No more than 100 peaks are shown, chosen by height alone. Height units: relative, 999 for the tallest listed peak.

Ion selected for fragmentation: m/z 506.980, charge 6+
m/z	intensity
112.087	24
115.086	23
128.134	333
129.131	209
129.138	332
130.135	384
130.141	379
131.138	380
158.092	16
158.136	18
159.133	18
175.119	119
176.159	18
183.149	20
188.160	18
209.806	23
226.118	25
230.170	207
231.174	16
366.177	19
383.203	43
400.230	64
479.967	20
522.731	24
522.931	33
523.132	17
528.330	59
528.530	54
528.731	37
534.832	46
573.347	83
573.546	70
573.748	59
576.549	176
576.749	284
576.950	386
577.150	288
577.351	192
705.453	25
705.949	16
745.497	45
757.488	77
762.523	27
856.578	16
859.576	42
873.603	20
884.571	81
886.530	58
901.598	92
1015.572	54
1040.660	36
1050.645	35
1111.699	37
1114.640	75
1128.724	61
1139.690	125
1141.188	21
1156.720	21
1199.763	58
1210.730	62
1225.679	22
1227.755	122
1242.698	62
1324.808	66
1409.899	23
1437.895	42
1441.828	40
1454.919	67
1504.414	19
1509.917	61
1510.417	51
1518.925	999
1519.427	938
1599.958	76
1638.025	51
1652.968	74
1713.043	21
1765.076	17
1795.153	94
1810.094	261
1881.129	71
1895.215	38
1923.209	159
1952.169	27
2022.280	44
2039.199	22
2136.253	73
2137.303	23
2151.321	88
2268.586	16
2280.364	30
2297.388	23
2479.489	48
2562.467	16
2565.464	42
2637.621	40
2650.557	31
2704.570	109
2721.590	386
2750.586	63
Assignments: 112.087 imm. R-NH3 | 128.134 reporter ion | 129.131 reporter ion | 129.138 reporter ion | 130.135 reporter ion | 130.141 reporter ion | 131.138 reporter ion | 158.092 y1-NH3+ | 175.119 y1+ | 230.170 whole tag | 231.174 whole tag M+1 | 383.203 y3-NH3+ | 400.230 y3+ | 479.967 b10+++ | 534.832 b6-NH3++ | 745.497 b3+ | 757.488 y4+ | 873.603 a4+ | 884.571 b4-NH3+ | 886.530 y5+ | 901.598 b4+ | 1015.572 y6+ | 1114.640 y7+ | 1128.724 a7+ | 1139.690 b7-NH3+ | 1156.720 b7+ | 1199.763 a8+ | 1210.730 b8-NH3+ | 1225.679 y8-NH3+ | 1227.755 b8+ | 1242.698 y8+ | 1324.808 b9+ | 1409.899 a10+ | 1437.895 b10+ | 1518.925 prec++ | 1519.427 prec++ M+1 | 1599.958 y9+ | 1713.043 y10+ | 1795.153 b11+ | 1810.094 y11+ | 1881.129 y12+ | 1895.215 a12+ | 1923.209 b12+ | 1952.169 y13+ | 2022.280 b13+ | 2039.199 y14+ | 2136.253 y15+ | 2151.321 b14+ | 2280.364 b15+ | 2637.621 b16+
Call: (tmt)-SAK(tmt)RPSAAPIK(tmt)QVEEK(tmt)PQR
Certainty: high, 99%
Mods: a TMT 6/10/11-plex tag on the N-terminus, a TMT 6/10/11-plex tag on K3, a TMT 6/10/11-plex tag on K11 and a TMT 6/10/11-plex tag on K16
Chemical formula: C123[13C]16H238N34[15N]4O36
Theoretical neutral mass: 3035.8379 Da
Share of listed intensity explained: 67%
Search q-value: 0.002
Stretches of unproven order: S1-K3, P17-Q18

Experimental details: The material is from Homo sapiens. Recorded for this sample: strain: SPC2 induced pluripotent stem cell line; material: iPSC-derived alveolar epithelial type 2 cells; time: day 113 of differentiation; medium: CK+DCI medium, 3D Matrigel alveolospheres. The proteins had been digested by trypsin. Note that the instrument was Q Exactive HF-X. Fragments with a clear isotope pattern were recalculated as singly charged ions.